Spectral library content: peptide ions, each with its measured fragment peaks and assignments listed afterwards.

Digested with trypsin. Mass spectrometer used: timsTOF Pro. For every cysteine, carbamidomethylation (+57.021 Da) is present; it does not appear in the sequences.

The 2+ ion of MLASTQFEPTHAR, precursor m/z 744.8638
217.134 10 a2
240.096 7
246.152 5 y2
259.143 5
281.127 7
304.161 4
316.125 5
316.172 5 b3
317.142 6 int. STQ
352.158 5
373.201 7
377.183 4 int. TQF
388.174 4
405.178 4 int. QFE
409.190 7
415.181 6
446.199 4
449.202 4
468.225 9
475.230 4
478.262 4
481.723 7
484.260 10 y4
487.236 6
488.211 5
490.231 9
494.253 4
504.247 8 b5
517.242 4
519.273 5
522.263 13
526.235 5
543.767 8 y9^2+
548.218 5
558.284 4
560.758 5
563.778 5
569.291 7
570.262 5
570.278 14
581.313 98 y5
582.826 8
587.270 7
592.770 4
603.293 5
608.298 6
613.795 7 y11-18^2+
614.285 7
617.297 4
634.303 5
637.860 8
642.342 5
651.312 5
652.318 6
652.836 5
676.336 9
677.370 5
679.353 5
679.844 5
680.291 4
681.323 5
685.819 8
693.329 5 y6-17
693.354 8
710.336 4
710.357 89 y6
723.323 4
723.788 5
723.855 7
727.379 4
736.354 19 precursor-17^2+
756.331 5
761.375 5
768.376 4
769.379 9
814.417 4
833.457 4
857.425 100 y7
922.447 5
934.539 8
952.430 6
967.457 35
979.522 7
985.480 62 y8
985.509 9
985.547 11
1007.498 5
1043.512 12
1068.504 4
1086.529 24 y9
1114.552 4
1137.532 6
1157.555 7
1165.633 5
1173.560 58 y10
1227.588 4
1244.598 91 y11
1245.713 5
1259.591 6
1488.713 99 precursor
Probability correct: 0.99

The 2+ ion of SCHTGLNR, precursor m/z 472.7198
234.143 4
236.047 3
250.129 2
252.108 4
253.072 3
255.106 3
255.119 3
289.160 6 y2
294.121 3
309.116 3
312.647 4
334.083 3
340.186 6 y6-18^2+
340.208 3
355.201 8
356.118 3
365.181 4
366.226 3
367.116 5 b3-18
369.095 3
370.672 4
371.198 3
372.213 3
385.126 5 b3
387.141 3
394.143 4
395.735 3
403.246 3
404.591 3
405.134 3
412.179 8
416.712 4
417.151 3
421.064 2
421.193 4
429.708 3
432.134 3
433.718 5
438.207 4
442.241 9 y4-17
444.184 10
447.191 3
448.264 3
449.612 4
450.152 3
458.177 4
459.263 45 y4
463.196 6
468.167 3 b4-18
470.256 2
480.218 2
497.274 3
504.196 3
506.240 3
509.241 5
510.234 3
516.289 8
523.263 4
525.204 6
525.268 6
531.272 2
536.243 2
540.287 2
541.276 10
542.304 4 y5-18
542.914 3
543.189 2 b5
543.284 9 y5-17
544.203 3
544.298 9
560.312 100 y5
561.338 3
570.297 13
573.257 9
575.309 4
598.339 3
604.280 2
623.285 2
624.271 9
653.004 2
653.342 3
654.350 10
656.283 2 b6
658.292 4
662.336 2
668.294 3
679.361 16 y6-18
680.332 3 y6-17
681.344 3
683.342 2
683.374 4
686.354 3
697.372 49 y6
709.368 5
710.436 2
754.384 4
760.361 3
766.388 2
768.424 3
822.383 3
Probability correct: 0.99

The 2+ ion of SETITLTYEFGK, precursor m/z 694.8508
147.045 4
201.121 3
217.078 10 b2
234.140 3
241.222 4
258.138 3
265.116 3 int. TY
284.163 4
300.117 18 b3-18
318.129 28 b3
326.171 5
351.198 29 y3
360.197 4
383.184 4
385.209 12
396.193 4
413.203 7 b4-18
417.177 3
431.213 6 b4
435.273 4
439.256 3
450.202 3
459.118 4
462.226 3 y4-18
462.256 3
463.235 5
478.636 3
480.242 11 y4
488.231 5
492.234 5
495.227 3
496.091 4
496.236 4
506.770 4
514.248 16 b5-18
529.251 3
532.260 9 b5
536.286 4 y9^2+
538.758 3
544.287 3
549.297 3
551.357 6
556.752 4
557.301 3
564.274 4
568.800 3
576.741 3
582.212 3
582.287 4
585.205 3
589.279 5
591.316 9
598.254 4
601.246 4
608.293 10
612.329 3
622.329 3
624.187 3
627.332 7 b6-18
643.306 28 y5
645.347 5 b6
654.357 3
663.209 4
663.832 3
665.792 3
666.805 3
673.321 3
676.836 4
677.339 4
686.849 6
688.316 3
702.372 6
726.349 6 y6-18
728.394 3
744.354 52 y6
747.367 11
824.352 3
840.417 4 y7-17
857.437 64 y7
857.475 6
861.455 4
888.426 5
888.885 3
901.453 3
907.376 7
914.462 6
940.473 5 y8-18
941.541 7
958.484 100 y8
959.522 5
961.484 7
1020.476 3 b9-18
1053.562 6 y9-18
1056.475 3
1062.473 6
1071.567 38 y9
1085.521 3
1154.606 18 y10-18
1172.621 29 y10
1369.671 9
Probability correct: 0.99